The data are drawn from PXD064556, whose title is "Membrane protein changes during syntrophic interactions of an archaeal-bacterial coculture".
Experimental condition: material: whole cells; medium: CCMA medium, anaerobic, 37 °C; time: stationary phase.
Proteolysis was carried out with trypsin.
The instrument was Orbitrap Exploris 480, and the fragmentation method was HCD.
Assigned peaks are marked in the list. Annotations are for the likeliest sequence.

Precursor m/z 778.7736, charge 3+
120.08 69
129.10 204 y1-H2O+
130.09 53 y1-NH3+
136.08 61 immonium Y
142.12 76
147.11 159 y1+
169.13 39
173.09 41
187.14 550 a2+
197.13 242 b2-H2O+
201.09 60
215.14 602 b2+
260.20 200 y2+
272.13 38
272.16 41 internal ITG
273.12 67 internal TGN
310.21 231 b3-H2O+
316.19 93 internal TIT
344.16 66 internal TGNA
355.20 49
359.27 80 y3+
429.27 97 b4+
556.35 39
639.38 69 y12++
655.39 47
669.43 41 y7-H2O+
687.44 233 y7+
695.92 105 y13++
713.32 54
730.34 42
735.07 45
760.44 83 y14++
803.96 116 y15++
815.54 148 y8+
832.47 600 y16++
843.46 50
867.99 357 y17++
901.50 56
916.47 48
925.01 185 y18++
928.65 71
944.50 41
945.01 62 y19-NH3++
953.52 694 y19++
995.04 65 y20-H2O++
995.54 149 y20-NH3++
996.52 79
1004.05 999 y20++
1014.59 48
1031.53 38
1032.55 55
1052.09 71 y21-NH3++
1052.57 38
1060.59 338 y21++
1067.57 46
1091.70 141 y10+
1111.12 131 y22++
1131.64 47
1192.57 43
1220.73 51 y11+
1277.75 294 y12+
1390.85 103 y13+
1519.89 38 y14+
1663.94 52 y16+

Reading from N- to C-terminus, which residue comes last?
Lysine, written K.

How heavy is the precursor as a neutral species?
2333.299 Da, which is the difference m/z − 1.00728 multiplied by 3.

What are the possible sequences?
ITITGNAGSELGEYLKGGTIVIK (99%)

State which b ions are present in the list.
b2 and b4.